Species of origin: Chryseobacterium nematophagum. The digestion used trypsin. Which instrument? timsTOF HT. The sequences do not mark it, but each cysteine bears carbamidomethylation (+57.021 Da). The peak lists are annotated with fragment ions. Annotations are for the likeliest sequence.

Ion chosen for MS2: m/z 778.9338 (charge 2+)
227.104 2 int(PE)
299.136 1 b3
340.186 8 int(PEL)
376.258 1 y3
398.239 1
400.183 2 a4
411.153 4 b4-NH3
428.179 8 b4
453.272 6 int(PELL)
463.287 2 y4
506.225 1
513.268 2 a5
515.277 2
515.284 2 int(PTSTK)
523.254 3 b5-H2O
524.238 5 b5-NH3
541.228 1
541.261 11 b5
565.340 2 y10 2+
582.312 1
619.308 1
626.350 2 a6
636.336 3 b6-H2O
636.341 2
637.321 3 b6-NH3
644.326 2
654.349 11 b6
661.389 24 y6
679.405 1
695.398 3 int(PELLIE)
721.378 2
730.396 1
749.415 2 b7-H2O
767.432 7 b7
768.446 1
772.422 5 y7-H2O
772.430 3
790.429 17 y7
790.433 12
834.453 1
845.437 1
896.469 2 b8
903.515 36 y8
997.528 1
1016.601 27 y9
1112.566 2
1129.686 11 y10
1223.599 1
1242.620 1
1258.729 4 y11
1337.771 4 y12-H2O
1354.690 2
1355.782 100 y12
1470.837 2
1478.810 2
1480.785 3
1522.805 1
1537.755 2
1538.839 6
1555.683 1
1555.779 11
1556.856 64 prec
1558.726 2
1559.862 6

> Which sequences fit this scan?
SNPELLIEPTSTKK
Match confidence: high, 99%

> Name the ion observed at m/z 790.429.
m/z 790.429 represents y7, namely the last 7 residues (EPTSTKK), charge 1+.

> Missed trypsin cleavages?
missed=1; after K13.